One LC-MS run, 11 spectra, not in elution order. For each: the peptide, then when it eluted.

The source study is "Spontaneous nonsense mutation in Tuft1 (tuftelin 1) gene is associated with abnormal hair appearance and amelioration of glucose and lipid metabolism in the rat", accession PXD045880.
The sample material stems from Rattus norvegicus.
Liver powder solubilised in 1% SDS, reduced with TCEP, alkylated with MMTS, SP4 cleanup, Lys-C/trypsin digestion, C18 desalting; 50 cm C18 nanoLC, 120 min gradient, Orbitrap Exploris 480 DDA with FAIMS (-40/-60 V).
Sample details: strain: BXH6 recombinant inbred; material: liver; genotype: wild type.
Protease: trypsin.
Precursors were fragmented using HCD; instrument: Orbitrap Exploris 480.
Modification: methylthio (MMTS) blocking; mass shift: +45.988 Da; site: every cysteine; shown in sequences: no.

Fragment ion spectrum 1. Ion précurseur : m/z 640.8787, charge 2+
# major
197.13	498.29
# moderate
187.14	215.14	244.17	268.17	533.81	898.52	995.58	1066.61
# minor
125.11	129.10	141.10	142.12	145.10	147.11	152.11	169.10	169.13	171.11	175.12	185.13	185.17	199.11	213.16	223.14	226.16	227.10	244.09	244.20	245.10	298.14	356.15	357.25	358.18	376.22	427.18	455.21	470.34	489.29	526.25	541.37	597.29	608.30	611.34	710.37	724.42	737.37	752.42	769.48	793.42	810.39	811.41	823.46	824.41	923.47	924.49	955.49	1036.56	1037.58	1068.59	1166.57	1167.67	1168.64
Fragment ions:
y1: 147.11
y2: 244.17
y3: 357.25
y4: 470.34
y5: 541.37
y7: 769.48
y8: 898.52
y9: 995.58
y9 2+: 498.29
y10: 1066.61
y10 2+: 533.81
y11: 1167.67
b2: 215.14
b8: 811.41
b9: 924.49
b10: 1037.58
y1-H2O: 129.10
y2-H2O: 226.16
y9-H2O 2+: 489.29
b2-H2O: 197.13
b3-H2O: 268.17
a2: 187.14
internal-AP-CO: 141.10
internal-AP: 169.10
internal-VA: 171.11
internal-AL: 185.13
internal-PE-CO: 199.11
internal-PE: 227.10
internal-APE: 298.14
internal-PEE: 356.15
internal-APEE: 427.18
internal-PEEV: 455.21
Possible sequences:
- LTAPEEVALLPK (near certain)
tR = 78.5 min

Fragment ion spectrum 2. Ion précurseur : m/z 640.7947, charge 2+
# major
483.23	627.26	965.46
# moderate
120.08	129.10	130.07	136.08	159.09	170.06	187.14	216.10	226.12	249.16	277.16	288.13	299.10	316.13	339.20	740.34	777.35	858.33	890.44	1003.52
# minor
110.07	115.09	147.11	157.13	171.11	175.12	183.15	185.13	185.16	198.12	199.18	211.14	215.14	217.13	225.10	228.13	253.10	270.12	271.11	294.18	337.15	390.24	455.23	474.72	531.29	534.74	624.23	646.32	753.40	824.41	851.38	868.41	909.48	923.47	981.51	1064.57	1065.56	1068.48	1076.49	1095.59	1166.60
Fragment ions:
y1: 147.11
y2: 294.18
y5: 627.26
y6: 740.34
y8: 965.46
y8 2+: 483.23
b2: 316.13
y1-H2O: 129.10
y2-NH3: 277.16
y7-NH3: 851.38
y8-NH3 2+: 474.72
y9-H2O: 1076.49
a2: 288.13
internal-LP-CO: 183.15
internal-PQ-CO: 198.12
internal-LP: 211.14
internal-PQ: 226.12
internal-PQL: 339.20
imm(F): 120.08
imm(W): 159.09
Possible sequences:
- WEPQLPSCFK (near certain)
Looks chimeric with: YLLLMDLQDR [z=2] - y1 175.12, b3 390.24, y4 531.29, y6 777.35, y7 890.44, y8 1003.52
tR = 98.0 min

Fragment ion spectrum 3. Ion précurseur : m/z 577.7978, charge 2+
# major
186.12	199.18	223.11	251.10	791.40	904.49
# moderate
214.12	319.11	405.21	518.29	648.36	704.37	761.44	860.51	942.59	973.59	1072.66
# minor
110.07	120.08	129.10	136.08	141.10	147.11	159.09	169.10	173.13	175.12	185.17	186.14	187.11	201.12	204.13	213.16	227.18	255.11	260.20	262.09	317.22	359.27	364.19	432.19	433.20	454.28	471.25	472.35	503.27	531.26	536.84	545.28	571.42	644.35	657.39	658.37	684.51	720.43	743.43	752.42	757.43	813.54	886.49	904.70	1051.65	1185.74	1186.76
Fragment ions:
y1: 175.12
y3: 405.21
y4: 518.29
y5: 704.37
y6: 791.40
y7: 904.49
b2: 251.10
b3: 364.19
a2: 223.11
internal-LS-CO: 173.13
internal-LS: 201.12
imm(Y): 136.08
imm(W): 159.09
Possible sequences:
- SYLSWLTER (near certain)
Looks chimeric with: NVEELVIVLK [z=2] - y1 147.11, b2 214.12, y2 260.20, y3 359.27, y4 472.35, y5 571.42, y7 813.54, y8 942.59
tR = 89.4 min

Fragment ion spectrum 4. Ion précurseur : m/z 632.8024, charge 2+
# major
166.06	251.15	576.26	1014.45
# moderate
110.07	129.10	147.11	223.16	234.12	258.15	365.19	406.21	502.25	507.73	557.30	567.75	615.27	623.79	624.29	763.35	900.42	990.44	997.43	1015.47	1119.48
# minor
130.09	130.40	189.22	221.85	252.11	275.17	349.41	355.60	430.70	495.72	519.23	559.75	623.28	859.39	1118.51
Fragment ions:
y1: 147.11
y2: 275.17
y3: 406.21
y6: 763.35
y7: 900.42
y8: 1014.45
y8 2+: 507.73
y9 2+: 576.26
b2: 251.15
b3: 365.19
b4: 502.25
b7: 859.39
b8: 990.44
b8 2+: 495.72
b9 2+: 559.75
y1-H2O: 129.10
y1-NH3: 130.09
y2-NH3: 258.15
y8-NH3: 997.43
y9-NH3 2+: 567.75
b5-H2O: 615.27
a2: 223.16
precursor-H2O 2+: 623.79
precursor-NH3 2+: 624.29
internal-HN: 252.11
imm(H): 110.07
Possible sequences:
- IHNHMPEMQK (near certain)
tR = 21.1 min

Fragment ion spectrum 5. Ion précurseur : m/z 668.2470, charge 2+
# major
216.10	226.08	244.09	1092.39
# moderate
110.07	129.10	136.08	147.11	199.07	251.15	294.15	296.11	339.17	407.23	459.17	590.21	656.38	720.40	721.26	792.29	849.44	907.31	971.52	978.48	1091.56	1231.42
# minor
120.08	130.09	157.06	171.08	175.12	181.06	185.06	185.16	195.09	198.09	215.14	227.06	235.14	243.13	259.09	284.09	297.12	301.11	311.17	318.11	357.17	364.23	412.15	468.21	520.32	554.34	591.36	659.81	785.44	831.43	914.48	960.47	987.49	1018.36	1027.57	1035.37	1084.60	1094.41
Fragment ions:
y1: 147.11
y2: 296.11
y3: 459.17
y4: 590.21
y5: 721.26
y6: 792.29
y7: 907.31
y8: 1035.37
y9: 1092.39
b2: 244.09
b3: 301.11
y1-H2O: 129.10
y1-NH3: 130.09
y8-NH3: 1018.36
b2-H2O: 226.08
b2-NH3: 227.06
b3-NH3: 284.09
b4-NH3: 412.15
a2: 216.10
internal-DAM: 318.11
imm(Y): 136.08
Possible sequences:
- NEGQDAMMYCK (near certain)
Looks chimeric with: ENLEEEAIIM[Oxidation]K [z=2] - y2 294.15, b3 357.17, y3 407.23, y4 520.32, y6 720.40, y7 849.44, y8 978.48, y9 1091.56
tR = 58.2 min

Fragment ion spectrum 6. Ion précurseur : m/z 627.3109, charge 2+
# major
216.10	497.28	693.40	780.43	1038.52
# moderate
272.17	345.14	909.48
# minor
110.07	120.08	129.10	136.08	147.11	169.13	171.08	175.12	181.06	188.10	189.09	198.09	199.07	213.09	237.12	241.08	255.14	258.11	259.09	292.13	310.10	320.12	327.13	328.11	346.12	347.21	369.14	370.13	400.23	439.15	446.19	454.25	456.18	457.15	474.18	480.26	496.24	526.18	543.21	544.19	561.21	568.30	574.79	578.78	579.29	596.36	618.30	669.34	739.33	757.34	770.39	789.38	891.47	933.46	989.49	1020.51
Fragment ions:
y1: 175.12
y2: 272.17
y3: 400.23
y4: 497.28
y6: 693.40
y6 2+: 347.21
y7: 780.43
y8: 909.48
y9: 1038.52
b2: 216.10
b3: 345.14
b4: 474.18
b5: 561.21
b7: 757.34
y2-NH3: 255.14
y4-NH3: 480.26
y8-H2O: 891.47
y9-H2O: 1020.51
y10-H2O 2+: 574.79
b2-H2O: 198.09
b2-NH3: 199.07
b3-H2O: 327.13
b3-NH3: 328.11
b4-H2O: 456.18
b4-NH3: 457.15
b5-H2O: 543.21
b5-NH3: 544.19
b7-H2O: 739.33
a2: 188.10
a4: 446.19
internal-EE-H2O: 241.08
internal-QE: 258.11
internal-EE: 259.09
internal-EES: 346.12
Possible sequences:
- SQEESPVPQPR (near certain)
tR = 30.8 min

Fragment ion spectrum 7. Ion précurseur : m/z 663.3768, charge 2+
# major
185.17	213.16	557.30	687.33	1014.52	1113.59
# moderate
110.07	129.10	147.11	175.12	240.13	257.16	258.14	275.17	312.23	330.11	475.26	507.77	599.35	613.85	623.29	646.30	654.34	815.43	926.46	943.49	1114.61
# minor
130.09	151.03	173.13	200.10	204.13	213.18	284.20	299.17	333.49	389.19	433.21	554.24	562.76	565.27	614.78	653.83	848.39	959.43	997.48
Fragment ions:
y1: 147.11
y2: 275.17
y4: 475.26
y6: 687.33
y7: 815.43
y8: 943.49
y9: 1014.52
y9 2+: 507.77
y10: 1113.59
y10 2+: 557.30
y11 2+: 613.85
b2: 213.16
b3: 312.23
y1-H2O: 129.10
y1-NH3: 130.09
y2-H2O: 257.16
y2-NH3: 258.14
y8-NH3: 926.46
y9-NH3: 997.48
a2: 185.17
internal-AQ: 200.10
internal-IVA: 284.20
internal-VAQ: 299.17
Possible sequences:
- VIVAQKPDAEQK (near certain)
tR = 23.5 min

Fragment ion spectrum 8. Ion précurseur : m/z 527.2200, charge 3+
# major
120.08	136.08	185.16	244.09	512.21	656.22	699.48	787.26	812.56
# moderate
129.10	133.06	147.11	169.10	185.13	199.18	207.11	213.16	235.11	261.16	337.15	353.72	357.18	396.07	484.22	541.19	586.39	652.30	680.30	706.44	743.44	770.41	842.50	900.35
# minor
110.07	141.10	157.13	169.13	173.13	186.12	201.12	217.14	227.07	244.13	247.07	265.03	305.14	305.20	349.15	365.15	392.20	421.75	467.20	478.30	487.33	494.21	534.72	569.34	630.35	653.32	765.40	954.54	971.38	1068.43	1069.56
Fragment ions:
y1: 147.11
y2: 261.16
y3: 392.20
y4: 541.19
y5: 656.22
y6: 787.26
y7: 900.35
y8: 971.38
y9: 1068.43
y9 2+: 534.72
b2: 235.11
b4: 349.15
b5: 512.21
b7: 680.30
y1-H2O: 129.10
y2-NH3: 244.13
b5-H2O: 494.21
a2: 207.11
a5: 484.22
a7: 652.30
internal-SGGY: 365.15
internal-MDC: 396.07
imm(F): 120.08
imm(Y): 136.08
Possible sequences:
- FSGGYPALMDCMNK (near certain)
tR = 95.8 min

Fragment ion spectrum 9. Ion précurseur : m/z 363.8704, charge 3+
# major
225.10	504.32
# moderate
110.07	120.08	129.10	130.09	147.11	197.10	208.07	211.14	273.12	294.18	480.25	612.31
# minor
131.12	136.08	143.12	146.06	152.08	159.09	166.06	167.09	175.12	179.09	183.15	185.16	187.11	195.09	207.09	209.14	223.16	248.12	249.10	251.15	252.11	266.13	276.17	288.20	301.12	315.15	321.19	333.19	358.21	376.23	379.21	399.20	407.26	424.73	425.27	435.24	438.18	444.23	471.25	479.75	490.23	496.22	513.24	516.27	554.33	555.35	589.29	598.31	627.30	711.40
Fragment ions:
y1: 147.11
y2: 333.19
y4: 598.31
y5: 711.40
y6 2+: 424.73
b3: 379.21
y1-H2O: 129.10
y1-NH3: 130.09
y3-NH3: 444.23
y7-NH3 2+: 480.25
imm(H): 110.07
imm(W): 159.09
Possible sequences:
- LQHLHQWK (near certain)
tR = 22.2 min

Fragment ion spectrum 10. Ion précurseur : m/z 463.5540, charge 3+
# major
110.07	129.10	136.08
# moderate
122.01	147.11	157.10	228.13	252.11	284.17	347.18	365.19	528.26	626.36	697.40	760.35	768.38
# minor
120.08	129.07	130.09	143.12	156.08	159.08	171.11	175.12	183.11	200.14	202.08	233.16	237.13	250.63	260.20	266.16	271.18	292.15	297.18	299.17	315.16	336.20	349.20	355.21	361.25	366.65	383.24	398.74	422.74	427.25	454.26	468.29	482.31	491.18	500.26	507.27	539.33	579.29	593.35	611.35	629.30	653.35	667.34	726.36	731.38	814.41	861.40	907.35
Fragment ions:
y1: 147.11
y2: 284.17
y3: 383.24
y4: 482.31
y5: 611.35
y6: 760.35
y7: 861.40
b2: 252.11
b3: 365.19
b4: 528.26
b5: 629.30
b5 2+: 315.16
b7: 907.35
y1-H2O: 129.10
y1-NH3: 130.09
y2-H2O: 266.16
y5-H2O: 593.35
y5-H2O 2+: 297.18
b3-H2O: 347.18
a4: 500.26
internal-VVH: 336.20
imm(H): 110.07
imm(Y): 136.08
Possible sequences:
- HNLYTCEVVHK (near certain)
tR = 39.2 min

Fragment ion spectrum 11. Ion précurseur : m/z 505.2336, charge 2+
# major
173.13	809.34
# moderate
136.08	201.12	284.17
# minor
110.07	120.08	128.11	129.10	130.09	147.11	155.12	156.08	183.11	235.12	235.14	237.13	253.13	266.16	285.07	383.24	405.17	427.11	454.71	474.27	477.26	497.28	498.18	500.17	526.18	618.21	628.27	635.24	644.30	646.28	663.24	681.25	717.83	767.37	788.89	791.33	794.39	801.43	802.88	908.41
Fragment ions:
y1: 147.11
y2: 284.17
y3: 383.24
y4: 497.28
y5: 646.28
y6: 809.34
y6 2+: 405.17
y7: 908.41
y7 2+: 454.71
b2: 201.12
y1-H2O: 129.10
y1-NH3: 130.09
y2-H2O: 266.16
b2-H2O: 183.11
a2: 173.13
internal-VH: 237.13
internal-YCN: 427.11
internal-CNVH: 500.17
internal-VYCN: 526.18
imm(H): 110.07
imm(Y): 136.08
Possible sequences:
- TVYCNVHK (near certain)
tR = 29.2 min